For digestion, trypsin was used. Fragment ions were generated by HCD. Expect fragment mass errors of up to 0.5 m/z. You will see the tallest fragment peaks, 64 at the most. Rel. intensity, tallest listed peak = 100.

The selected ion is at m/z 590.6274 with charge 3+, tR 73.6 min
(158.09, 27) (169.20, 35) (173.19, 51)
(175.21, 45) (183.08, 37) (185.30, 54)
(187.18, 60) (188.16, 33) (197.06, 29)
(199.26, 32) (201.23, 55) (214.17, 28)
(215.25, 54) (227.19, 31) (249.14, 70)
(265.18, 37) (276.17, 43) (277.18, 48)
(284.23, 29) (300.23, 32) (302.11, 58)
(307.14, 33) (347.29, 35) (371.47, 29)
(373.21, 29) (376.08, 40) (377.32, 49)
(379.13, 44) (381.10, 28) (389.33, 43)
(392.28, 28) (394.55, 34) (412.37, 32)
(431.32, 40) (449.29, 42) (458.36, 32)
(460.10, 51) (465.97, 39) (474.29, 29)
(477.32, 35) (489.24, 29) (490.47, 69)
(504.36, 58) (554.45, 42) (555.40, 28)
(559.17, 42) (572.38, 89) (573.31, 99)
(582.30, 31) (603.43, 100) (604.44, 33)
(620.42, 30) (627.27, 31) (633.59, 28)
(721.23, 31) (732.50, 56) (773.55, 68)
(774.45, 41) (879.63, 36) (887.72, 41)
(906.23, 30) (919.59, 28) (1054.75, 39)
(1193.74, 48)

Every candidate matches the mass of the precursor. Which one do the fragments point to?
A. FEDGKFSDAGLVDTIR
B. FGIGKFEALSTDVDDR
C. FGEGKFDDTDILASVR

Choice A (FEDGKFSDAGLVDTIR).

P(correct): 0.99
Peak labels:
ion	m/z
y1-NH3	158.09
y1	175.21
a2	249.14
b2	277.18
y3	389.33
b3	392.28
b4	449.29
y4	504.36
y5	603.43
y5+i	604.44
b12(2+)	633.59
y7	773.55
y7+i	774.45
y11	1193.74